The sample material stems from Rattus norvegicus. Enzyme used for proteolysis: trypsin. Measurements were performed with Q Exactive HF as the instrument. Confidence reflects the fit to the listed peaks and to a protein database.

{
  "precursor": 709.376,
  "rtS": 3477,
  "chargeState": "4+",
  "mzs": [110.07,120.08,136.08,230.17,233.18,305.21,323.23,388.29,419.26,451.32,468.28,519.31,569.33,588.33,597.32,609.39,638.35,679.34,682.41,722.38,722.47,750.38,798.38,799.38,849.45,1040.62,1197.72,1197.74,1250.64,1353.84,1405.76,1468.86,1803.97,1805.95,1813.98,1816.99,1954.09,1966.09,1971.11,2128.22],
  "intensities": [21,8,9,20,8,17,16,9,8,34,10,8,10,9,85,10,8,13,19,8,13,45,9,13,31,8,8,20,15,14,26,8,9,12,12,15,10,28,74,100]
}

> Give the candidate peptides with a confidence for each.
(tmtpro)-VDC(cam)AVLDC(cam)EDGVAENK(tmtpro)K(tmtpro), very high

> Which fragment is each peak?
b4 (750.38) | y1 (451.32) | b5 (849.45) | y5 (1197.74) | intact tag (305.21) | y7 (1353.84) | b3 (679.34) | b2 (519.31) | a4 (722.38) | y8 (1468.86)

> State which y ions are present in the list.
y1, y5, y7 and y8.

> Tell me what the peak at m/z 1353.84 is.
m/z 1353.84 is assigned as y7, that is, the last 7 residues (GVAENKK), charge 1+.

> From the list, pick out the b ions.
b2, b3, b4 and b5.

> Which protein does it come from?
Citramalyl-CoA lyase, mitochondrial (Clybl, Q5I0K3), residues 65 to 81.